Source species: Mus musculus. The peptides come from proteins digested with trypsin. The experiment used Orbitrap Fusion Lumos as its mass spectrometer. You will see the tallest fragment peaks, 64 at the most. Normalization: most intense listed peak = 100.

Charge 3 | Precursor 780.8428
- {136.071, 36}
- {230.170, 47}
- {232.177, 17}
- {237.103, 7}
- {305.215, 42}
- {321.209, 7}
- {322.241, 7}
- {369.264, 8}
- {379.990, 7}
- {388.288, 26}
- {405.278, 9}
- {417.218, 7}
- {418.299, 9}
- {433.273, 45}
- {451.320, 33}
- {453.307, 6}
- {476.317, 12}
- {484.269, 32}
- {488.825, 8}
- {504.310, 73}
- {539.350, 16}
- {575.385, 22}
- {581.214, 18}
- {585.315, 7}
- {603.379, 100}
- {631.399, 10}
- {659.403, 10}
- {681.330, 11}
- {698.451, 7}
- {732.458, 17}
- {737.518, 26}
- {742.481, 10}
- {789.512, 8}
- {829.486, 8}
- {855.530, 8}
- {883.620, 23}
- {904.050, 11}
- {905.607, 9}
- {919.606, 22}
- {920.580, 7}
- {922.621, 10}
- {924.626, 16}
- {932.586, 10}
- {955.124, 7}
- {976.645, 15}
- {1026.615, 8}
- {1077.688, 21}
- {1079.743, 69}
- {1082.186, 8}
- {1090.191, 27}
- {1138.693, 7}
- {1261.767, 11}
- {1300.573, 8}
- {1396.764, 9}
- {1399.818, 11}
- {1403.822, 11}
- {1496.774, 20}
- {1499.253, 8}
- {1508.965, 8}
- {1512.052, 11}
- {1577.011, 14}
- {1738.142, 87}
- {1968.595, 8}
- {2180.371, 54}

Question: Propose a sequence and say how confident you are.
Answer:
#1 (tmtpro)-QAVPEK(tmtpro)PVK(tmtpro)K(tmtpro), 0.99

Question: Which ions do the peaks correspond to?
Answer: 305.215 = intact tag | 405.278 = a1 | 433.273 = b1 | 451.320 = y1 | 476.317 = a2 | 504.310 = b2 | 575.385 = a3 | 603.379 = b3 | 659.403 = internal PEK(tmtpro) | 855.530 = internal PEK(tmtpro)PV | 883.620 = y2 | 1079.743 = y4 | 1261.767 = b6 | 1512.052 = y5 | 1738.142 = y7

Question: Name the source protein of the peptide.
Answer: Activated RNA polymerase II transcriptional coactivator p15 (Sub1, P11031), residues 30 to 39.

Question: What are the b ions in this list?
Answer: b1, b2, b3 and b6.

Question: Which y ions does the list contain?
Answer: y1, y2, y4, y5 and y7.